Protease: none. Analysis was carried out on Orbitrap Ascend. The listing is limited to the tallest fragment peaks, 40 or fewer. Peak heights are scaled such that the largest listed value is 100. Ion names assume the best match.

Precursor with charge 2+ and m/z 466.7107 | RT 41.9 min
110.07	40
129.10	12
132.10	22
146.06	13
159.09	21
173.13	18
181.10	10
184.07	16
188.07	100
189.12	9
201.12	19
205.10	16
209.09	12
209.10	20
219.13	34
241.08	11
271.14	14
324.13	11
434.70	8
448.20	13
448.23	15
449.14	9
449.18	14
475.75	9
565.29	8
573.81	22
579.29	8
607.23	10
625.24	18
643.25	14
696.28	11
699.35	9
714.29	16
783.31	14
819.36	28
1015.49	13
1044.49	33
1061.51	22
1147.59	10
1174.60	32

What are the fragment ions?
132.10 y1, 219.13 y2, 209.10 b2, 324.13 b3, 643.25 b6, 714.29 b7, 201.12 y2-H2O, 625.24 b6-H2O, 696.28 b7-H2O, 783.31 b8-H2O, 110.07 imm H

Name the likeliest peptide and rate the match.
HADMSTASL
ID confidence: 0.99
Other candidates: none

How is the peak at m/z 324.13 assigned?
m/z 324.13 corresponds to b3, i.e. the first 3 residues (HAD), charge 1+.

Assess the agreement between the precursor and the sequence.
Calculation gives m/z 466.7107, hence an error of -0.1 ppm.